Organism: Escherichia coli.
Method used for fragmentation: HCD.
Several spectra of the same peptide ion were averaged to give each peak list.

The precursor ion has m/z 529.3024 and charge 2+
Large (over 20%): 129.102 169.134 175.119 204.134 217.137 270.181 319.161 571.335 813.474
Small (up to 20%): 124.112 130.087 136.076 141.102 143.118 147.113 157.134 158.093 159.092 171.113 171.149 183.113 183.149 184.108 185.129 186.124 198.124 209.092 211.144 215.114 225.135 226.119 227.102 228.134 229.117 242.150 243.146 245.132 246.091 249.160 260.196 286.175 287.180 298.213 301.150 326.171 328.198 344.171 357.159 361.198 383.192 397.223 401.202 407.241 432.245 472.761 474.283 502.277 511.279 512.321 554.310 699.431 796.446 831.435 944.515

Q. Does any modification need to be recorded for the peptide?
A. None.

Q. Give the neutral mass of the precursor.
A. Mass (neutral) 1056.590 Da, computed as (m/z − 1.00728) × 2.

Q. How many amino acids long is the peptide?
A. Residues: 8.

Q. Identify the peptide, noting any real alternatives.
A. {"LMNKPLWR": "99%"}

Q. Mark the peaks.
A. y1-NH3 at 158.093, W immonium at 159.092, y1 at 175.119, a2 at 217.137, b2 at 245.132, y2-NH3 at 344.171, y2 at 361.198, PLW internal at 397.223, y6^2 at 407.241, y7^2 at 472.761, y3 at 474.283, y4-NH3 at 554.310, y4 at 571.335, y5 at 699.431, y6-NH3 at 796.446, y6 at 813.474, y7 at 944.515

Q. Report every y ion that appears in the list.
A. y1, y2, y3, y4, y5, y6 and y7.

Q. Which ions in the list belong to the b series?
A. b2.

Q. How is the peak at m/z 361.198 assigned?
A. You are looking at y2 at m/z 361.198, which corresponds to the last 2 residues (WR), charge 1+.